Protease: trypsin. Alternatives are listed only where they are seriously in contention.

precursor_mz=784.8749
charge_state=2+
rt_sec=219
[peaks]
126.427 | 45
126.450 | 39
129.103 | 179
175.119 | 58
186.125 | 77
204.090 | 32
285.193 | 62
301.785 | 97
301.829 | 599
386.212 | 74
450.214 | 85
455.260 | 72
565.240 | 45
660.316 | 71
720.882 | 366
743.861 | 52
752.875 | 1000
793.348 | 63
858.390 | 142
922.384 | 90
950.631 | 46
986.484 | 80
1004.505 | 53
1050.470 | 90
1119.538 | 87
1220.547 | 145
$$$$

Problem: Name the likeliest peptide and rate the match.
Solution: GKVSM[Oxidation]KEVEDQM[Oxidation]R
Estimated probability: 98%

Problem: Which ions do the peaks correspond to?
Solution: 175.119 (y1); 450.214 (y3); 565.240 (y4); 793.348 (y6); 922.384 (y7); 186.125 (b2); 285.193 (b3); 1004.505 (b9); 1119.538 (b10); 386.212 (y3-CH4SO); 455.260 (b5-CH4SO); 986.484 (b9-H2O); 752.875 (parent-CH4SO++)

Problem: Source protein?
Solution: Tubulin beta chain (SMACR_00640, A0A8S8ZB69), residues 273 to 285 (not unique: other genes encoding it, 2).

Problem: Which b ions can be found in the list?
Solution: b2, b3, b9 and b10.